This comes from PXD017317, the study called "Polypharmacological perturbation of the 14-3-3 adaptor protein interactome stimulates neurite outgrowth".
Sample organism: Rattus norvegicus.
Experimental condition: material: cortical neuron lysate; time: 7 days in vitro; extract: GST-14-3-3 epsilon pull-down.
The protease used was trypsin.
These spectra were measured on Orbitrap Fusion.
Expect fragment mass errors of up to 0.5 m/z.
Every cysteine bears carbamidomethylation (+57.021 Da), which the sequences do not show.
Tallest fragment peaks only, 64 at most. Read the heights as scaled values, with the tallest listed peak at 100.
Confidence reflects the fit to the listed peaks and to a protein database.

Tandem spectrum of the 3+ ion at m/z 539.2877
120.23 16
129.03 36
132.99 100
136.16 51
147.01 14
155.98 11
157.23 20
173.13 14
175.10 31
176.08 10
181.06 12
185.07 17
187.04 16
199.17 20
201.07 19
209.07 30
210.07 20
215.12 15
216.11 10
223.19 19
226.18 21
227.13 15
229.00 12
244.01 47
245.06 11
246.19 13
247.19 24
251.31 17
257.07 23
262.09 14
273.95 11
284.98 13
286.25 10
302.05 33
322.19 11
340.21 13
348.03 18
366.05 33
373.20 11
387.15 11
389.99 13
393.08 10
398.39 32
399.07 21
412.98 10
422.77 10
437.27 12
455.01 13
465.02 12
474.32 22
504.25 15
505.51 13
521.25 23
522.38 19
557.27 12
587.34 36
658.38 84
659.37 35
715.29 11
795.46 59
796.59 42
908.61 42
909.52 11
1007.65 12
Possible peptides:
1) DQYSDVLHALTVVR, probability 0.99
Modified residues: none; Formula: C71H114N20O23; Error: +2.9 ppm; Intensity explained: 36%; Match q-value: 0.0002; Protein: TBC1 domain family member 7 (Tbc1d7, A0ABK0M1L8); Residues: 104-117; Taxon: Rattus norvegicus; Observed mass: 1614.841 Da
Peak annotations: imm. Y (136.16), y1+ (175.10), b2+ (244.01), y3+ (373.20), y7++ (398.39), y8++ (455.01), y4+ (474.32), y9++ (504.25), y5+ (587.34), y6+ (658.38), y6+ isotope (659.37), y7+ (795.46), y8+ (908.61), y8+ isotope (909.52), y9+ (1007.65)